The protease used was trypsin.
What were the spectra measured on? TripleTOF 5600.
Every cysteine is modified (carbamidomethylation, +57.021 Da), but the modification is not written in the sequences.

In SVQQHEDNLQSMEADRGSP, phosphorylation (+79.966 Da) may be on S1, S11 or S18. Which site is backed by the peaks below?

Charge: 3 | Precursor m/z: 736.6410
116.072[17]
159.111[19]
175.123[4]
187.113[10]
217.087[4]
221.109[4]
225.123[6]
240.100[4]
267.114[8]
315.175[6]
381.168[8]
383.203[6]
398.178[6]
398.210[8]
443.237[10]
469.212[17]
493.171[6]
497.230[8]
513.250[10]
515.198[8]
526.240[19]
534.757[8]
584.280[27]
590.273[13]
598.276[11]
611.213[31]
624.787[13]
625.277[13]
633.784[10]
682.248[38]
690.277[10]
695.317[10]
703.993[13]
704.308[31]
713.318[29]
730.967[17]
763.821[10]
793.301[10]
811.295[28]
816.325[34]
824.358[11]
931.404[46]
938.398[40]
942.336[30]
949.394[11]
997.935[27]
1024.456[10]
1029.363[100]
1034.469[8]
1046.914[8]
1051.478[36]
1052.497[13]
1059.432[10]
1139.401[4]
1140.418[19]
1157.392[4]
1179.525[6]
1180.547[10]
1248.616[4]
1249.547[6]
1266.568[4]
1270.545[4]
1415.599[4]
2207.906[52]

A modification at S18 accounts for y5 at 611.213, y6 at 682.248 and y8 at 942.336, whereas one at S11 does not. Checked against y6 at 682.248, b8 at 938.398 and y9 at 1029.363: S18 fits, no fit for S1. Position of the modification: S18. Written out: SVQQHEDNLQSMEADRGS[Phospho]P.

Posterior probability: 0.99
What each peak is: 116.072 [y1]; 159.111 [a2]; 398.210 [y4-H3PO4]; 513.250 [y5-H3PO4]; 515.198 [y9++]; 526.240 [b9++]; 584.280 [y6-H3PO4]; 590.273 [b10++]; 611.213 [y5]; 624.787 [b11-H2O++]; 625.277 [b11-NH3++]; 633.784 [b11++]; 682.248 [y6]; 703.993 [p-H3PO4+++]; 713.318 [y7-H3PO4]; 730.967 [p-NH3+++]; 763.821 [b13++]; 793.301 [y7-H2O]; 811.295 [y7]; 824.358 [b7]; 931.404 [y9-H3PO4]; 938.398 [b8]; 942.336 [y8]; 997.935 [b18-H3PO4++]; 1029.363 [y9]; 1034.469 [b9-NH3]; 1046.914 [b18++]; 1051.478 [b9]; 1059.432 [y10-H3PO4]; 1139.401 [y10-H2O]; 1140.418 [y10-NH3]; 1179.525 [b10]; 1249.547 [b11-NH3]; 1266.568 [b11]; 2207.906 [p]